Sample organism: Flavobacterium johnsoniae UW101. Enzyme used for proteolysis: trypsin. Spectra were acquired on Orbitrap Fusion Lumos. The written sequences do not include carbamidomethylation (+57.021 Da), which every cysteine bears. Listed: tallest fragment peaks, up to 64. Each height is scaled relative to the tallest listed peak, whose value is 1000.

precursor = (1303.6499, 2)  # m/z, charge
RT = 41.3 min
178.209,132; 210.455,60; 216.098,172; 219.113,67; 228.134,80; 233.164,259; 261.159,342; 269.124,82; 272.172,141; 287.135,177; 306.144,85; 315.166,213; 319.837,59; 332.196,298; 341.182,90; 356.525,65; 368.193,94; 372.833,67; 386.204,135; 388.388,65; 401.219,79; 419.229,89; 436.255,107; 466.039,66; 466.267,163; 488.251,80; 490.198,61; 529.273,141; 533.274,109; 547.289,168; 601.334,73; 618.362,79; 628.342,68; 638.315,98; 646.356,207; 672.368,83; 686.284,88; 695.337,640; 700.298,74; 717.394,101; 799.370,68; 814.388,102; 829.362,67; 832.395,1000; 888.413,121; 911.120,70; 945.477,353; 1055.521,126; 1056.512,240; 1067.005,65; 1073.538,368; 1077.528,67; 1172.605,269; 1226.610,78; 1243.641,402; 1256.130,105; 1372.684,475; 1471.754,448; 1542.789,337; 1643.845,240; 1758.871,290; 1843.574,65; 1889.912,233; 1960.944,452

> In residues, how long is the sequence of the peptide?
Residue count: 25.

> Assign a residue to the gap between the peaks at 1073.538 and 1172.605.
Observed difference: 99.067. Matching residue: valine (V). Residue mass: 99.068.

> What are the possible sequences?
LFASQVAMDTAVEAVQIHGGN(deam)GYVK
Probability: 95%

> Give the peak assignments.
216.098: int(SQ)
219.113: int(FA)
228.134: int(QV)
233.164: a2
261.159: b2
269.124: int(ASQ-18)
287.135: int(ASQ)
306.144: int(FAS)
315.166: int(SQV)
332.196: b3
386.204: int(ASQV)
401.219: b4-18
419.229: b4
466.267: y4
529.273: b5-18
547.289: b5
618.362: a6
628.342: b6-18
638.315: y6
646.356: b6
695.337: y7
717.394: b7
832.395: y8
945.477: y9
1056.512: y10-17
1073.538: y10
1172.605: y11
1226.610: y12-17
1243.641: y12
1372.684: y13
1471.754: y14
1542.789: y15
1643.845: y16
1758.871: y17
1889.912: y18
1960.944: y19

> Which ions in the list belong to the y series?
y4, y6, y7, y8, y9, y10, y11, y12, y13, y14, y15, y16, y17, y18 and y19.

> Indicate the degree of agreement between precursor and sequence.
Since the calculated m/z is 1303.6496, the error works out to +0.2 ppm.

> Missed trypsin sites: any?
Missed cleavages: none.